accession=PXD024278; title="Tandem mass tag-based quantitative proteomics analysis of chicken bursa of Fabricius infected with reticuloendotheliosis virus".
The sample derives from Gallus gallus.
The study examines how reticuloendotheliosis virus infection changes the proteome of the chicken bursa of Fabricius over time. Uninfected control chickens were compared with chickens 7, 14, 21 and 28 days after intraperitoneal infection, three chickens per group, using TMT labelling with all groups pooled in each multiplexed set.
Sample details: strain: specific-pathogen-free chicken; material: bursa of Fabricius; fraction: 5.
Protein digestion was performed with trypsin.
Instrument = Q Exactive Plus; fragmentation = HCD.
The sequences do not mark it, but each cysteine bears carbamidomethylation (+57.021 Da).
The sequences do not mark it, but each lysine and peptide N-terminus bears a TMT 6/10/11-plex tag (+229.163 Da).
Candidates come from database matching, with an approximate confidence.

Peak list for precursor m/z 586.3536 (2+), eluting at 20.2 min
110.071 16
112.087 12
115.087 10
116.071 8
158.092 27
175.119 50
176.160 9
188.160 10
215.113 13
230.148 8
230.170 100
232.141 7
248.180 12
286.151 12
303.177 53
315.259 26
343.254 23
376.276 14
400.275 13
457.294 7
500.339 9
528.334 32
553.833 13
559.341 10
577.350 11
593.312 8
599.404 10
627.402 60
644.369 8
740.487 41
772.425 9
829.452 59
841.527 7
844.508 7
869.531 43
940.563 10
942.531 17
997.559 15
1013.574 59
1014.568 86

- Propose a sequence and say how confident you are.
  LGGAVLEAGR [0.99]

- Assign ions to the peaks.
  112.09 R-NH3 immonium
158.09 y1-NH3
175.12 y1
215.11 y2-NH3
230.17 cleaved tag
232.14 y2
286.15 y3-NH3
303.18 y3
315.26 a1
343.25 b1
400.28 b2
457.29 b3
500.34 a4
528.33 b4
577.35 prec-H2O^2+
599.40 a5
627.40 b5
644.37 y6
740.49 b6
772.43 y8
829.45 y9
869.53 b7
940.56 b8

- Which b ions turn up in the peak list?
  b1, b2, b3, b4, b5, b6, b7 and b8.

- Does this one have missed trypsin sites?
  Count: 0.

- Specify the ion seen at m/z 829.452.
  m/z 829.452 represents y9, namely the last 9 residues (GGAVLEAGR), charge 1+.

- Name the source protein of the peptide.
  Arf-GAP with coiled-coil, ANK repeat and PH domain-containing protein (ACAP1, A0A8V0XEN4), residues 41 to 50.